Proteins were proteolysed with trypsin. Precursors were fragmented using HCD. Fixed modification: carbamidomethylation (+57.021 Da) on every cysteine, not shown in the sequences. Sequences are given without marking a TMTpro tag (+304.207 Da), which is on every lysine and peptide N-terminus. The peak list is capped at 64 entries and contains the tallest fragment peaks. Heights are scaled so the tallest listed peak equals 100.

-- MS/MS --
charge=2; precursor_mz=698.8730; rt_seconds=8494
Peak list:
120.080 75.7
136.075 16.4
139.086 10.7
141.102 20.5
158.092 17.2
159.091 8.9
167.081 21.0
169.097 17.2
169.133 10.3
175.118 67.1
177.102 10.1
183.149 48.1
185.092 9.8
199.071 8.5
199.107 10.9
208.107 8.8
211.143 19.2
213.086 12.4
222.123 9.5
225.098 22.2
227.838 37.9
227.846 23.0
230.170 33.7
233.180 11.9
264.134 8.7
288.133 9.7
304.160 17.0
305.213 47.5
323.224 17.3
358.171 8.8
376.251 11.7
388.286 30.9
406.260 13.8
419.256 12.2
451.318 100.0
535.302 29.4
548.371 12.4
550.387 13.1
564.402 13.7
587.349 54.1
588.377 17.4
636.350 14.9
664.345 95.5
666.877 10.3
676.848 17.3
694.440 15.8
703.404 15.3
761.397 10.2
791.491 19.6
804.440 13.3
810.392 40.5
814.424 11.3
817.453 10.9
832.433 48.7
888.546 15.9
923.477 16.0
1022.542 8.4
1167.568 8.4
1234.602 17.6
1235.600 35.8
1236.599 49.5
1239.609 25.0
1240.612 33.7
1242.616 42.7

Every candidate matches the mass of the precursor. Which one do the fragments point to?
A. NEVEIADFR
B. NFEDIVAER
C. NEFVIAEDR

Option B, NFEDIVAER.

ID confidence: confident, 99%
What each peak is: {"y1 +R": 175.118, "y2 +E": 304.160, "y5 +IVA": 587.349, "b1 +N": 419.256, "b4 +FED": 810.392, "b5 +I": 923.477, "b6 +V": 1022.542, "y1-17": 158.092, "y3-17": 358.171, "imm. F": 120.080, "whole tag": 305.213}